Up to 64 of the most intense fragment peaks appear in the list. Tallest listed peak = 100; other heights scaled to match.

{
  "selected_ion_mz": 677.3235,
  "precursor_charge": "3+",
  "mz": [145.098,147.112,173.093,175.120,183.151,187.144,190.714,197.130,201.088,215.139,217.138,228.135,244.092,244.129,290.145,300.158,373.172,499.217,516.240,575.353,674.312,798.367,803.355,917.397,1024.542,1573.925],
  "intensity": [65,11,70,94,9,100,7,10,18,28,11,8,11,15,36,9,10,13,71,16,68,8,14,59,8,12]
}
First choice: TAAEVADSAALLNEGTPEDR
Assignment confidence: high
Mods: none
Calculated mass: 2028.9600 Da
Explained intensity: 73%
Bonds covered: 9 of 19
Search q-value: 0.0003
Protein's organism: Sordaria macrospora
Observed mass: 2028.949 Da
Order not shown by the fragments: T1-A2, V5-L12, G15-T16, P17-E18
Fragment assignments: 145.098 a2 | 173.093 b2 | 175.120 y1 | 201.088 int. AE | 228.135 int. LN | 244.092 int. NE | 244.129 b3 | 290.145 y2 | 300.158 int. AEV | 373.172 b4 | 499.217 y4-NH3 | 516.240 y4 | 674.312 y6 | 798.367 b9-H2O | 803.355 y7 | 917.397 y8

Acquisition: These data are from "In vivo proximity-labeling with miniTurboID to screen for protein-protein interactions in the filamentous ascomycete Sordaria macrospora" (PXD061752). Species: Sordaria macrospora. Experimental condition: material: mycelium, biotin affinity-enriched proteins; medium: Biomalt maize medium. Protease: trypsin. Spectra from Q Exactive HF. Fragments with a clear isotope pattern were recalculated as singly charged ions.